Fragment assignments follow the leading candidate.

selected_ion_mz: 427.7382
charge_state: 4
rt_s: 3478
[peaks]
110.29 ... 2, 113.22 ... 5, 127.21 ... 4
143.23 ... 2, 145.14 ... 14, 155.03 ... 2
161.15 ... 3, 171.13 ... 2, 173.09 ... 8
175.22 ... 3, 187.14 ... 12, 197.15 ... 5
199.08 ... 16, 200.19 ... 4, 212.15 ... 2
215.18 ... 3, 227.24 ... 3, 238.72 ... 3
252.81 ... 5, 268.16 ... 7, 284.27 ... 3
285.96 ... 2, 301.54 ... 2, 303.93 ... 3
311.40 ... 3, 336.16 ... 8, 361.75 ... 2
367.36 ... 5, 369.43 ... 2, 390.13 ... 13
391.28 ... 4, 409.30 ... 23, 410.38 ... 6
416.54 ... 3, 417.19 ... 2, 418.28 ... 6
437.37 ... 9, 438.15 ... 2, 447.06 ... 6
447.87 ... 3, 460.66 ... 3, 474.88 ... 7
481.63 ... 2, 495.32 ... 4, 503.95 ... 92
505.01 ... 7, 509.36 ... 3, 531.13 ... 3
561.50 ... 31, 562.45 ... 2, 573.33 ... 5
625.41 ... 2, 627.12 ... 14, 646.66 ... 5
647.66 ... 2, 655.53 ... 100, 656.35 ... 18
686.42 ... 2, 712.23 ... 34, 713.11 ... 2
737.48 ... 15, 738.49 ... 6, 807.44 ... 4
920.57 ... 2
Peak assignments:
y(1)+ +R: 175.22
y(4)+ +GTG: 390.13
y(7)+ +PHL: 737.48
y(9)++ +LR: 503.95
y(9)+++: 336.16
y(10)++ +D: 561.50
y(11)++ +M: 627.12
y(12)++ +G: 655.53
y(12)+++: 437.37
y(13)++ +L: 712.23
b(2)+ +AT: 173.09
b(2)-H2O+: 155.03
b(3)-H2O+: 268.16
a(2)+: 145.14
y(4)+ 13C: 391.28
y(7)+ 13C: 738.49
Candidate: ATLLGMDLRPHLGTGR (high, 99%)
Formula: C73H126N24O21S
Share of listed intensity explained: 62%
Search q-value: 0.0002
Precursor neutral mass: 1706.924 Da

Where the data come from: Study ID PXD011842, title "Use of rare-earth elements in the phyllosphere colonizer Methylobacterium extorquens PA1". Species of origin: Methylorubrum extorquens PA1. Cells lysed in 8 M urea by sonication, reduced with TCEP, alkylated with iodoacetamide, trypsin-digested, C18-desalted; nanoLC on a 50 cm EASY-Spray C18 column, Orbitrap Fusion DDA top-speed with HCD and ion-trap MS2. Recorded for this sample: strain: PA1; material: bacterial cells; setting: in planta (Arabidopsis thaliana phyllosphere). The digestion used trypsin. Spectra were acquired by HCD fragmentation; the instrument was Orbitrap Fusion. Fragment masses are of low resolution, good to about 0.5 m/z.